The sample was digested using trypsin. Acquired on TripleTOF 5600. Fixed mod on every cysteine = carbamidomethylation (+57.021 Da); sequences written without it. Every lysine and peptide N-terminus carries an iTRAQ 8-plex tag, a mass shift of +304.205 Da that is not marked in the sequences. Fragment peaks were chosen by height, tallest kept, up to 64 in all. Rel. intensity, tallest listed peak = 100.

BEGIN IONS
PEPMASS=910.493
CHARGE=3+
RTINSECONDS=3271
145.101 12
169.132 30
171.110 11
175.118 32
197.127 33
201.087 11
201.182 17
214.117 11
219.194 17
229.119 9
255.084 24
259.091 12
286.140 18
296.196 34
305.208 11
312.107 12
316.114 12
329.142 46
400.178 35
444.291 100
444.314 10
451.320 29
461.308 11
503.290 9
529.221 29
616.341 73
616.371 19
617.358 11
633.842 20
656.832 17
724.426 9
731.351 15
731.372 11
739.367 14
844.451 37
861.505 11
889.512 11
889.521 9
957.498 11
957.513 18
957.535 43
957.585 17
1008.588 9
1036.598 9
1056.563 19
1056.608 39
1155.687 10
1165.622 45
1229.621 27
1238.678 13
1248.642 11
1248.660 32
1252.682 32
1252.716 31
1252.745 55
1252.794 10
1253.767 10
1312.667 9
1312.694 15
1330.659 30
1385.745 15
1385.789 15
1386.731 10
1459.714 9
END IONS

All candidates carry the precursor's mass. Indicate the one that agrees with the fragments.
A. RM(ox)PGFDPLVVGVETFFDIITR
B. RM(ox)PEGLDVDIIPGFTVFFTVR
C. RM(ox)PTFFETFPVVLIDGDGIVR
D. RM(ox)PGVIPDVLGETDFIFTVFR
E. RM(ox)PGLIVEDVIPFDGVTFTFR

C (RM(ox)PTFFETFPVVLIDGDGIVR). The counts of b and y ions that match are 3 for A, 2 for B, 13 for C, 3 for D and 2 for E.

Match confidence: 99%
Fragment ions: y(4) 444.29 | y(6) 616.34 | b(7)-CH4SO 1165.62 | y(9) 957.54 | y(10) 1056.61 | y(8) 844.45 | int(PVV) 296.20 | y(1) 175.12 | y(12) 1252.72 | b(8) 1330.66 | b(7) 1229.62 | int(IDG) 286.14 | b(8)-H2O++ 656.83 | b(9)++ 739.37 | b(1) 461.31 | b(5)-CH4SO 889.51 | y(7) 731.37 | y(11) 1155.69 | b(9)-H2O 1459.71 | b(8)-H2O 1312.67